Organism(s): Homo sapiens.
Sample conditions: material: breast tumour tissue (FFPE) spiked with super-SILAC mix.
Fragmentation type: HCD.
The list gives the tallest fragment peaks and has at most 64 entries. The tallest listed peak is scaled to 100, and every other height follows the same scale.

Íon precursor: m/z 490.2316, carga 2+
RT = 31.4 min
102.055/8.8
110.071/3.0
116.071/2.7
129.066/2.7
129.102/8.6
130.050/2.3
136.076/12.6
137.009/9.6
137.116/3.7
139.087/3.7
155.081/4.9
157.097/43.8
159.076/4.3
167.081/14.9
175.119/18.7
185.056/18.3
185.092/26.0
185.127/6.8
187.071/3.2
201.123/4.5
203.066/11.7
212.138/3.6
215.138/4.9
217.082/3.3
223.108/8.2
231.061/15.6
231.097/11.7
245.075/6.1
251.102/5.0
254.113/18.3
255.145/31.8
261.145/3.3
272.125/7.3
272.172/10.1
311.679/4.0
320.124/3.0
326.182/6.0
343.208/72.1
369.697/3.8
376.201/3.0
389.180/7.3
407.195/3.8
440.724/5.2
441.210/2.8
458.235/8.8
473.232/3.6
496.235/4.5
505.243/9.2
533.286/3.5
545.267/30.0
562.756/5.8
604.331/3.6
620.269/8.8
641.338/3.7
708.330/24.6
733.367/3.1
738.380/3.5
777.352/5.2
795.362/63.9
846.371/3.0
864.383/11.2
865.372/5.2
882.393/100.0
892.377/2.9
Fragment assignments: 175.119: y1, 272.172: y2, 343.208: y3, 458.235: y4, 545.267: y5, 708.330: y6, 795.362: y7, 882.393: y8, 185.092: b2, 272.125: b3, 255.145: y2-NH3, 326.182: y3-NH3, 441.210: y4-NH3, 777.352: y7-H2O, 389.180: y7-H2O++, 864.383: y8-H2O, 865.372: y8-NH3, 167.081: b2-H2O, 254.113: b3-H2O, 157.097: a2, 159.076: DA-CO internal, 185.056: SD-H2O internal, 187.071: DA internal, 203.066: SD internal, 223.108: SY-CO internal, 251.102: SY internal, 136.076: immonium Y
Ranked matches:
  PSSYSDAPR - near certain, 99%
PTMs: none | Error: +8.1 ppm | Source protein: Polyglutamine-binding protein 1 (PQBP1, O60828) | Protein's organism: Homo sapiens | Precursor neutral mass: 978.449 Da | Residues whose order the peaks leave open: none